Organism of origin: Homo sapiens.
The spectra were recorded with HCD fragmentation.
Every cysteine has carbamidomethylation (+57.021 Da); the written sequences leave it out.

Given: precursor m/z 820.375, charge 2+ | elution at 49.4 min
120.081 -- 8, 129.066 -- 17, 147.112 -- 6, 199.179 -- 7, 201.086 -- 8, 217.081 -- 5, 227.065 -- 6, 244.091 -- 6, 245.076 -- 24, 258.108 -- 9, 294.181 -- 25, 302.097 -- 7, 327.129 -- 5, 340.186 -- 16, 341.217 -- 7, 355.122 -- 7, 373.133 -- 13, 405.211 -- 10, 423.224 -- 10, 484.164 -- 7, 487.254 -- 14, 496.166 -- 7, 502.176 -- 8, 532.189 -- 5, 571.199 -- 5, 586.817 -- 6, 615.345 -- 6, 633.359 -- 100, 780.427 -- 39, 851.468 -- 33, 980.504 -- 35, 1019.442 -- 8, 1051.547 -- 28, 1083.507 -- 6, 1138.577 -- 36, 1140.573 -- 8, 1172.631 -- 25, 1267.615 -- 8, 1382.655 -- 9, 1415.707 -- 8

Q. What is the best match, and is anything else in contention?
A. GAEDESAEAFPLEFK
Estimated probability: 0.99

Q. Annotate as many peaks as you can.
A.
  633.359 y5
  780.427 y6
  1138.577 y10
  980.504 y8
  851.468 y7
  1051.547 y9
  294.181 y2
  245.076 internal ED
  129.066 b2
  340.186 internal PLE
  487.254 internal FPLE
  373.133 b4
  405.211 y3-H2O
  423.224 y3
  258.108 b3
  1382.655 y12
  120.081 immonium F
  1267.615 y11
  201.086 internal AE
  502.176 b5
  484.164 b5-H2O
  355.122 b4-H2O
  227.065 internal ED-H2O
  147.112 y1
  615.345 y5-H2O
  571.199 b6-H2O
  217.081 internal ES

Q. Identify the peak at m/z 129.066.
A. m/z 129.066, ion b2, the first 2 residues (GA), charge 1+.

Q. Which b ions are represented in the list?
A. b2, b3, b4 and b5.

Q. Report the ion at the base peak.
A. Peak m/z 633.359 -> y5: the last 5 residues (PLEFK), charge 1+.